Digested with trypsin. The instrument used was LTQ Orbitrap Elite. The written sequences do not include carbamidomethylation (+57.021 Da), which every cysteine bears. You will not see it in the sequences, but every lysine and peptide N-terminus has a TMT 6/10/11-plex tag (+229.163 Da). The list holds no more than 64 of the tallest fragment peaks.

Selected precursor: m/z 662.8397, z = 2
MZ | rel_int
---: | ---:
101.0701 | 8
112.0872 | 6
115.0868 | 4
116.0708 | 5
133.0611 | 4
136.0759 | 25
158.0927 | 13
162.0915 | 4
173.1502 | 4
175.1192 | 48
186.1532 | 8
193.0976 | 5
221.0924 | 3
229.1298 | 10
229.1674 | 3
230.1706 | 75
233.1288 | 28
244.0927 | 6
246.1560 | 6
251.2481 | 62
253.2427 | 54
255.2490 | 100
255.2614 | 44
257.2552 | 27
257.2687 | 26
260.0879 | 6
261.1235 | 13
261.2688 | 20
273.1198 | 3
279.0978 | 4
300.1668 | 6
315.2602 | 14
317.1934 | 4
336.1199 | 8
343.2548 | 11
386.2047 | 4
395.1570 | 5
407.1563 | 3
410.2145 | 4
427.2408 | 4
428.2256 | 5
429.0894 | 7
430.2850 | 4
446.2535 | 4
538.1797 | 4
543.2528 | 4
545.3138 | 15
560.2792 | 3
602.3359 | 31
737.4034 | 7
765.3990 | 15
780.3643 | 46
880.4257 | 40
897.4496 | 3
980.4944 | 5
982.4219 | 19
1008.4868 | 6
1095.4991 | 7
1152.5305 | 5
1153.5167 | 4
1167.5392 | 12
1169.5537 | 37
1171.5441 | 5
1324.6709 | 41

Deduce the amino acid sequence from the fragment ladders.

From precursor m/z 662.8397 and charge 2+, the neutral mass comes to 1323.665 Da.

Reading from the C-terminal end, the y series starts at water plus a proton (19.018):
y1 175.1192: +156.1014 = R
y2 246.1560: +71.0368 = A
y3 317.1934: +71.0374 = A
y5 560.2792: +243.0858 = a gap that could be D + Q, or E + N, or G + W
y7 780.3643: +220.0851 = a gap that could be G + Y
y9 982.4219: +202.0576 = a gap that could be A + M, or D + S
Step from the final y ion to the whole peptide (MH+): 342.25 = L/I with the terminal +229.16

b series | from N-terminus | start H+ (1.007):
b1 343.2548: +342.2475 = L/I with the terminal +229.16
b2 430.2850: +87.0302 = S
b3 545.3138: +115.0288 = D
b4 602.3359: +57.0221 = G
b5 765.3990: +163.0631 = Y
b6 880.4257: +115.0267 = D
b7 1008.4868: +128.0611 = Q
The whole peptide (MH+ - H2O) lies 298.17 above the last b ion, matching residues left unassigned

The match is the peptide ISDGYDQAAR. Its calculated mass is 1323.662 Da. The ladders do not distinguish L from I.

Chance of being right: 99%
Annotated peaks: 175.12 (y1); 246.16 (y2); 317.19 (y3); 560.28 (y5); 780.36 (y7); 982.42 (y9); 343.25 (b1); 430.29 (b2); 545.31 (b3); 602.34 (b4); 765.40 (b5); 880.43 (b6); 1008.49 (b7); 158.09 (y1-NH3); 229.13 (y2-NH3); 300.17 (y3-NH3); 427.24 (y4-H2O); 428.23 (y4-NH3); 543.25 (y5-NH3); 315.26 (a1); 737.40 (a5); 980.49 (a7); 1324.67 (prec); 260.09 (internal SDG); 336.12 (internal DGY); 407.16 (internal YDQ); 101.07 (immonium Q); 112.09 (immonium R-NH3); 136.08 (immonium Y); 230.17 (tag ion)